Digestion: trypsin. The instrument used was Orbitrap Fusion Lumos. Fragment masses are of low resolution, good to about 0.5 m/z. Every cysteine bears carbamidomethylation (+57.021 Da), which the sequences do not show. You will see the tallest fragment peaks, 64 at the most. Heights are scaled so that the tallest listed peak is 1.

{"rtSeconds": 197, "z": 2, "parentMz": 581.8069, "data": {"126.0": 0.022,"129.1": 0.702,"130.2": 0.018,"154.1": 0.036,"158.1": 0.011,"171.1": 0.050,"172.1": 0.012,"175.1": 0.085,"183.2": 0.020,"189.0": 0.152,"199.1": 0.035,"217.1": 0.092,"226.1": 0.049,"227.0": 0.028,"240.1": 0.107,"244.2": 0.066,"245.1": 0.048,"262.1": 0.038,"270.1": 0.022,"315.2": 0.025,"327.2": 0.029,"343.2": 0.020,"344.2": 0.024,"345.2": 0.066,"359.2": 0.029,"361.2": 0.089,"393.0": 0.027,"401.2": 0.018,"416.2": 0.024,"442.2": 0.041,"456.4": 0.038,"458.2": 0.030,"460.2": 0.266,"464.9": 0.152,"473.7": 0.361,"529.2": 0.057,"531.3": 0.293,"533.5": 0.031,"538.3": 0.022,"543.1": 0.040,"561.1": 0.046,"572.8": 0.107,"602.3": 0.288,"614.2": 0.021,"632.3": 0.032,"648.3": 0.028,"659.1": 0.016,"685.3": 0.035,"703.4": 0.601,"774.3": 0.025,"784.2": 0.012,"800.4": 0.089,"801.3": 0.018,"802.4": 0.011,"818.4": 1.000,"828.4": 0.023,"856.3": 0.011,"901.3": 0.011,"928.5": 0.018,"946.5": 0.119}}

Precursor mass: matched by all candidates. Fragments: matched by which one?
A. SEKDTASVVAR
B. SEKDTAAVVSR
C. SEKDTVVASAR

B

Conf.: 99%
Assignments: y1 = 175.1, y2 = 262.1, y3 = 361.2, y5 = 531.3, y6 = 602.3, y7 = 703.4, y8 = 818.4, y9 = 946.5, y9++ = 473.7, y10++ = 538.3, b2 = 217.1, b3 = 345.2, b5 = 561.1, b6 = 632.3, y2-H2O = 244.2, y3-NH3 = 344.2, y8-H2O = 800.4, y9-H2O = 928.5, y9-H2O++ = 464.9, b2-H2O = 199.1, b3-H2O = 327.2, b5-H2O = 543.1, b6-H2O = 614.2, a2 = 189.0, b4 or y4 = 460.2, p-H2O++ = 572.8, y8-H2O M+1 = 801.3